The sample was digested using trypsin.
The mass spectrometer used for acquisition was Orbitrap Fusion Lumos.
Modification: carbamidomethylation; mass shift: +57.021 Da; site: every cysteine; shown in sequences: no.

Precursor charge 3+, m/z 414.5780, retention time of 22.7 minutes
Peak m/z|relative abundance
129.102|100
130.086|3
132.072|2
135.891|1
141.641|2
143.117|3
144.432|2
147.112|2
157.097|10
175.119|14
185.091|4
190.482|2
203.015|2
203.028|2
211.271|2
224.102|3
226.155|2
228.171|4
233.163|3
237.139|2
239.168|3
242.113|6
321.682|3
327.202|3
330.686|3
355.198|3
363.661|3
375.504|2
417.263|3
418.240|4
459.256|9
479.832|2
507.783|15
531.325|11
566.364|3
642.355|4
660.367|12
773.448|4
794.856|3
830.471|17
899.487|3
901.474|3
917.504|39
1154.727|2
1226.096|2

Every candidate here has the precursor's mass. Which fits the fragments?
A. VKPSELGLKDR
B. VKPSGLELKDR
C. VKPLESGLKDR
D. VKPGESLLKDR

B
Matched b and y fragment ions: 8 for A, 11 for B, 7 for C and 7 for D.

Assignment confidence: confident, 99%
Annotation: internal PS-28 (157.097) | y1 (175.119) | internal PS (185.091) | internal PSG-18 (224.102) | internal KP (226.155) | b2 (228.171) | internal PSG (242.113) | y5-18^2+ (321.682) | y5^2+ (330.686) | internal PSGL (355.198) | y3 (418.240) | y8^2+ (459.256) | y9^2+ (507.783) | y4 (531.325) | y5-18 (642.355) | y5 (660.367) | y6 (773.448) | y7 (830.471) | y8-18 (899.487) | y8 (917.504)